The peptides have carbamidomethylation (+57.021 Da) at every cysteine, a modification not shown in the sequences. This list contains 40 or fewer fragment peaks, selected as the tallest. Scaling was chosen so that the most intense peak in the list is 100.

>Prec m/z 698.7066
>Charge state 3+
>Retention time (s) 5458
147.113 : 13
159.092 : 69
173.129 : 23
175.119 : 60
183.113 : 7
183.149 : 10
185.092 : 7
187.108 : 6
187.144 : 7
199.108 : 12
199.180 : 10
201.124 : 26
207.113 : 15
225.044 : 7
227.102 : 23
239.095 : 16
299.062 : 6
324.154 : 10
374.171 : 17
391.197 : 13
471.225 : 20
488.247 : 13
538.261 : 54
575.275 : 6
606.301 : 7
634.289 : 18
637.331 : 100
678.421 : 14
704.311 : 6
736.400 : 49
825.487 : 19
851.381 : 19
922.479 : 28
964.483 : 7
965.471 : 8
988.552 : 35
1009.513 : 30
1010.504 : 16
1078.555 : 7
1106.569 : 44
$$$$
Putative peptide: KLLPPEFYPSWVVFSER 0.99
Mods: none; Theoretical neutral mass: 2093.0986 Da; Error: -0.3 ppm; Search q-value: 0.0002; Observed mass: 2093.098 Da; Order not fixed by the main ion series: K1-E6, S15-E16
Peak identities: {"159.09": "imm W", "175.12": "y1+", "185.09": "internal-PS", "199.11": "internal-PE-CO", "227.10": "internal-PE", "324.15": "internal-PPE", "374.17": "y3-NH3+", "391.20": "y3+", "471.23": "internal-PPEF", "538.26": "y4+", "634.29": "internal-PPEFY", "637.33": "y5+", "678.42": "b6+", "736.40": "y6+", "825.49": "b7+", "922.48": "y7+", "988.55": "b8+", "1009.51": "y8+", "1106.57": "y9+"}

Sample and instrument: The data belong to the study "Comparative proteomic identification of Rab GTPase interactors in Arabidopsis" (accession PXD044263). The sample analysed here came from Arabidopsis thaliana. Sample conditions: strain: Col-0; material: roots; treatment: naphthyl acetic acid; dose: 5 µM; time: 3 days after treatment (17 days growth); medium: 0.3x Murashige and Skoog, 1% sucrose, liquid; extract: anti-GFP co-immunoprecipitation of crosslinked microsomes. Peptides were generated by digestion with trypsin. Instrument for these spectra: Q Exactive.